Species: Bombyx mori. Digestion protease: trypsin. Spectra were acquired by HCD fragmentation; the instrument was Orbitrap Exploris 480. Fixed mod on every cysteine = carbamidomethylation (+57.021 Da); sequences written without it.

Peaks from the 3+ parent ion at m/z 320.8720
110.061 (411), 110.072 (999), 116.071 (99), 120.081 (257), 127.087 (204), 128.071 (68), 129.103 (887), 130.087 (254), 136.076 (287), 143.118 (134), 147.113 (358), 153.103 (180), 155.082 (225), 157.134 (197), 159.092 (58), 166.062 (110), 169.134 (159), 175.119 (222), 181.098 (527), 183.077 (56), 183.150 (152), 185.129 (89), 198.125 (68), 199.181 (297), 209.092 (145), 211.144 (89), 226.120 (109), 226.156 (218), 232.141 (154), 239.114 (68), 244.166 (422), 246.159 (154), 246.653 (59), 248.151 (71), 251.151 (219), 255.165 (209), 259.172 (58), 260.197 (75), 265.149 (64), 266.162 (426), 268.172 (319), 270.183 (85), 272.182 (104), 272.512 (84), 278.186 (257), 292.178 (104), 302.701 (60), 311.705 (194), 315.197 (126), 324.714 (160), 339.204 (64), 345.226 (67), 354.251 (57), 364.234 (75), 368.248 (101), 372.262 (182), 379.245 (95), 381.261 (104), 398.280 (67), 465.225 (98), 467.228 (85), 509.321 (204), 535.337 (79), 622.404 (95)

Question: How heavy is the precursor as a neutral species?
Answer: 959.594 Da = 3 × (m/z − 1.00728).

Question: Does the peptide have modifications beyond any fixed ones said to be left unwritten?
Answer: Yes, as follows: an acetaldehyde adduct on the N-terminus.

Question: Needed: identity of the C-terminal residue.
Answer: Lysine (K)

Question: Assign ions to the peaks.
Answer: 147.113 -> y1, 244.166 -> y2, 372.262 -> y3, 509.321 -> y4, 255.165 -> y4 2+, 622.404 -> y5, 311.705 -> y5 2+, 368.248 -> y6 2+, 155.082 -> b1, 226.120 -> b2, 339.204 -> b3, 129.103 -> y1-H2O, 130.087 -> y1-NH3, 226.156 -> y2-H2O, 354.251 -> y3-H2O, 246.653 -> y4-NH3 2+, 209.092 -> b2-NH3, 127.087 -> a1, 198.125 -> a2, 315.197 -> parent-NH3 3+, 364.234 -> internal-LIH, 379.245 -> internal-IHK, 110.072 -> imm H

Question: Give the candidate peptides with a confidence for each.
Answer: [Delta:H(2)C(2)]-QALIHKPK
Conf.: 0.90

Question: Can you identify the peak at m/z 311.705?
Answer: m/z 311.705, ion y5 2+, the last 5 residues (IHKPK), charge 2+.

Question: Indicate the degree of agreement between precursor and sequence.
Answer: The m/z calculates to 320.8712, so the error is +2.6 ppm.